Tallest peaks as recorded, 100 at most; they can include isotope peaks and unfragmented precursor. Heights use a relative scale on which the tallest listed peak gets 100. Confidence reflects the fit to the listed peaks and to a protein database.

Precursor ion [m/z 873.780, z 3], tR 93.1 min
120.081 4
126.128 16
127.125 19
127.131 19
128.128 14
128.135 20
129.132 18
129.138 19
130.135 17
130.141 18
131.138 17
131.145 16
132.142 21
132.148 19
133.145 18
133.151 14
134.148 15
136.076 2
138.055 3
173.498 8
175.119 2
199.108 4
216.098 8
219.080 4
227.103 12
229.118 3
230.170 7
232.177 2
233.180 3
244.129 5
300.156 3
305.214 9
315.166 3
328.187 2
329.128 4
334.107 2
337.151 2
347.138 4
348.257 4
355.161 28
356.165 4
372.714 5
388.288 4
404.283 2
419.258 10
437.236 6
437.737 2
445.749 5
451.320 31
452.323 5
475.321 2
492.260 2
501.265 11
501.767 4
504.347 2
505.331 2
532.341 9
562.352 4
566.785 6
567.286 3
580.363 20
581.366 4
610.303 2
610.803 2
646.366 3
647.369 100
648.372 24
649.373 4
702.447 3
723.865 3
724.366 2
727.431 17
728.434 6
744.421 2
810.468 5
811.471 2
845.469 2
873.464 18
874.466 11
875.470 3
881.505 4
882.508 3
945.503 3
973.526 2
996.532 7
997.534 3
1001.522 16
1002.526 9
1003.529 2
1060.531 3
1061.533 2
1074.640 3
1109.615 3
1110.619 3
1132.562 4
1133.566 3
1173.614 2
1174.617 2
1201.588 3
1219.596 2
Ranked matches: {"[TMTpro]-NLDPEQMSQVLDAM[Oxidation]FEK[TMTpro]": 0.99}
Mods: a TMTpro tag on the N-terminus, oxidation on M14 and a TMTpro tag on K17 | Chemical formula: C101[13C]14H185N23[15N]4O37S2 | Bond coverage: 13 of 16 | Neutral mass: 2618.318 Da | Residues the ladder does not order: E5-Q6, Q9-V10, A13-M14
Assignments:
451.32: y1
580.36: y2
727.43: y3
945.50: y5
1060.53: y6
1173.61: y7
419.26: b1
532.34: b2
647.37: b3
744.42: b4
1001.52: b6
1132.56: b7
1219.60: b8
562.35: y2-H2O
810.47: y4-CH4SO
881.51: y5-CH4SO
996.53: y6-CH4SO
1109.62: y7-CH4SO
1201.59: b8-H2O
504.35: a2
973.53: a6
199.11: int(PE-CO)
216.10: int(SQ)
219.08: int(MS)
227.10: int(PE)
229.12: int(LD)
300.16: int(LDA)
315.17: int(SQV)
328.19: int(VLD)
329.13: int(QMS-H2O)
334.11: int(DAM[Oxidation])
337.15: int(PEQ-H2O)
347.14: int(QMS)
355.16: int(PEQ)
120.08: imm. F
305.21: tag ion
126.13: reporter ion
127.13: reporter ion
127.13: reporter ion
128.13: reporter ion
128.14: reporter ion
129.13: reporter ion
129.14: reporter ion
130.14: reporter ion
130.14: reporter ion
131.14: reporter ion
131.15: reporter ion
132.14: reporter ion
132.15: reporter ion
133.15: reporter ion
133.15: reporter ion
134.15: reporter ion
356.17: int(PEQ) isotope
452.32: y1 isotope
581.37: y2 isotope
648.37: b3 isotope
649.37: b3 2nd isotope
728.43: y3 isotope
811.47: y4-CH4SO isotope
882.51: y5-CH4SO isotope
997.53: y6-CH4SO isotope
1002.53: b6 isotope
1003.53: b6 2nd isotope
1061.53: y6 isotope
1110.62: y7-CH4SO isotope
1133.57: b7 isotope
1174.62: y7 isotope

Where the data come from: The specimen is from Rattus norvegicus. Conditions of this sample: material: whole brain. The proteins underwent trypsin digestion. Instrument: Orbitrap Fusion (fragmentation by HCD).